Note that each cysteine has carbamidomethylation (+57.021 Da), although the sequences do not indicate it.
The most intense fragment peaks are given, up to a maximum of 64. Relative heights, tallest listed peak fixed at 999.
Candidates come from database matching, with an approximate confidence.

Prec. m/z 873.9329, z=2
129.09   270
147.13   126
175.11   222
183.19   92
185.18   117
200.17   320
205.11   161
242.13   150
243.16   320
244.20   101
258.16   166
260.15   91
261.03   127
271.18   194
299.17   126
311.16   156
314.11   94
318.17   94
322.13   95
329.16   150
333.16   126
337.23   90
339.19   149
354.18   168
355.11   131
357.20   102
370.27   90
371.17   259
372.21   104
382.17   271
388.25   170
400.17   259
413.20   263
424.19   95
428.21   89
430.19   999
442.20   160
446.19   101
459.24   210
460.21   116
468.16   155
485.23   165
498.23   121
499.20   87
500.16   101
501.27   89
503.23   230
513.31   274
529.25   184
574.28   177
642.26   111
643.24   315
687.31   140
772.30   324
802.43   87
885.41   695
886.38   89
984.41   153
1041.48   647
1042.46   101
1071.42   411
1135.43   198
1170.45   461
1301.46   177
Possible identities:
1) AGLGM[+15.9949]MEGVLENVPSAR [0.99]
Modifications: oxidation on M5
Molecular formula: C72H123N21O25S2
Backbone bonds with an ion: 14 of 16
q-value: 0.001
Labelled peaks: y4 = 430.19; y8 = 885.41; y10 = 1041.48; y11 = 1170.45; y7 = 772.30; y6 = 643.24; b2 = 129.09; y1 = 175.11; a4 = 271.18; y5 = 529.25; y12 = 1301.46; y9 = 984.41; b3 = 242.13; b4 = 299.17; y3 = 333.16; y10 iso1 = 1042.46; b5 = 446.19; y8 iso1 = 886.38; b5-H2O = 428.21

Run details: Sample species: Salmonella phage SPN3US. Recorded for this sample: material: cells; medium: M9CA medium with glucose. Digested with trypsin. Spectra were acquired on Orbitrap Fusion Lumos. Expect fragment mass errors of up to 0.5 m/z.